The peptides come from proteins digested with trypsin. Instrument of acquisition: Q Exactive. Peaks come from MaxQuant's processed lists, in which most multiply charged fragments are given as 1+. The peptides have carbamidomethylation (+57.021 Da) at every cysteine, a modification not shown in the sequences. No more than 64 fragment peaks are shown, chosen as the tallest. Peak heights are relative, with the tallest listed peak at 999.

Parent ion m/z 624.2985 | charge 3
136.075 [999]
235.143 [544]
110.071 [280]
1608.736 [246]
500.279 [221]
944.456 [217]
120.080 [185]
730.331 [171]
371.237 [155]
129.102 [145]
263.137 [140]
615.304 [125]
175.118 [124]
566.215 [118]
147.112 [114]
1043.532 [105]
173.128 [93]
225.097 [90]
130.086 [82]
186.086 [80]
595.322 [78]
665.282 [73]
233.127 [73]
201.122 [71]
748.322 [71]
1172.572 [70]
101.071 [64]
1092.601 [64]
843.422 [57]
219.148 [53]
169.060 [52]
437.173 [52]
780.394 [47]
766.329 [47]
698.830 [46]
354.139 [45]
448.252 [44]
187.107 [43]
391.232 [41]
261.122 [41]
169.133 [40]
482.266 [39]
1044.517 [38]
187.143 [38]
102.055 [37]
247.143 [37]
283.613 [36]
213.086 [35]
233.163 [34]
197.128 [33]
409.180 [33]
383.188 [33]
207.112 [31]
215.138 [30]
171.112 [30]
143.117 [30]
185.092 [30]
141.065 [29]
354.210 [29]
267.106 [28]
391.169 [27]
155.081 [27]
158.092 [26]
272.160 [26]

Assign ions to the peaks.
175.118 [y1] | 371.237 [y3] | 500.279 [y4] | 615.304 [y5] | 730.331 [y6] | 843.422 [y7] | 944.456 [y8] | 1043.532 [y9] | 1172.572 [y10] | 698.830 [y12^2+] | 1608.736 [y14] | 263.137 [b2] | 158.092 [y1-NH3] | 354.210 [y3-NH3] | 482.266 [y4-H2O] | 235.143 [a2] | 169.133 [internal-PV-CO] | 173.128 [internal-VT-CO] | 185.092 [internal-PD-CO] | 187.143 [internal-TI-CO] | 197.128 [internal-PV] | 201.122 [internal-VT] | 213.086 [internal-PD] | 215.138 [internal-TI] | 225.097 [internal-SH] | 233.127 [internal-YP-CO] | 261.122 [internal-YP] | 267.106 [internal-HE] | 354.139 [internal-SHE] | 437.173 [internal-PDSH] | 566.215 [internal-PDSHE] | 665.282 [internal-PDSHEV] | 102.055 [Imm-E] | 110.071 [Imm-H] | 136.075 [Imm-Y]

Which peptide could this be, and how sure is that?
1) VYPDSHEVTIDDEPVR (secure, 99%)

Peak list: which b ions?
b2.

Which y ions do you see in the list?
y1, y3, y4, y5, y6, y7, y8, y9, y10, y12 and y14.